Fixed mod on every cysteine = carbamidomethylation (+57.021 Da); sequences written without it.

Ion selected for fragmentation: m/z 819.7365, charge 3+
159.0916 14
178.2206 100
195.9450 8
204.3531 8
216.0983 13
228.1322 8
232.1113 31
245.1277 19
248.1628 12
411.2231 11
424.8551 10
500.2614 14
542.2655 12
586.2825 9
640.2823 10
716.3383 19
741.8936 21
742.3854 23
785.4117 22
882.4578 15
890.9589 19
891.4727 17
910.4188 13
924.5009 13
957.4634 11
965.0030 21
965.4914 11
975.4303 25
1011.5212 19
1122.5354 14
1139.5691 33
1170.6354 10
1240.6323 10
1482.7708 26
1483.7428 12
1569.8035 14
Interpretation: CVSEK[+114.0429]WAPFVQENLLMYTK
Probability: 0.90
Mods: a diglycine remnant of ubiquitin on K5
Elemental formula: C111H169N27O32S2
Error: +0.3 ppm
Intensity explained: 38%
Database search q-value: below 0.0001
Species: Homo sapiens
Precursor neutral mass: 2456.188 Da
Order not shown by the fragments: C1-A7, P8-V10, N13-L15, T18-K19
Annotated peaks: y2 248.1628, y3 411.2231, y4 542.2655, y7 882.4578, y8 1011.5212, y9 1139.5691, y12 1482.7708, y12++ 741.8936, b7 975.4303, y9-NH3 1122.5354, a2 232.1113, internal-K[+114.0429]WA 500.2614, immonium W 159.0916

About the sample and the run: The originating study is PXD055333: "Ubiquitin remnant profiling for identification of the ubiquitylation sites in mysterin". The material is from Homo sapiens. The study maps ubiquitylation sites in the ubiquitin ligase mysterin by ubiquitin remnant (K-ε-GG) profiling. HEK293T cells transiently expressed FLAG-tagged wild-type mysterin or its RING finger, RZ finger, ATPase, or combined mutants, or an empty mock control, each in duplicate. Recorded for this sample: strain: HEK293T; material: cells; genotype: mysterin RING finger mutant (H4014N) overexpression; extract: K-ε-GG ubiquitin remnant peptide enrichment. The digestion used trypsin. Acquisition details: instrument Orbitrap Fusion Lumos, fragmentation HCD.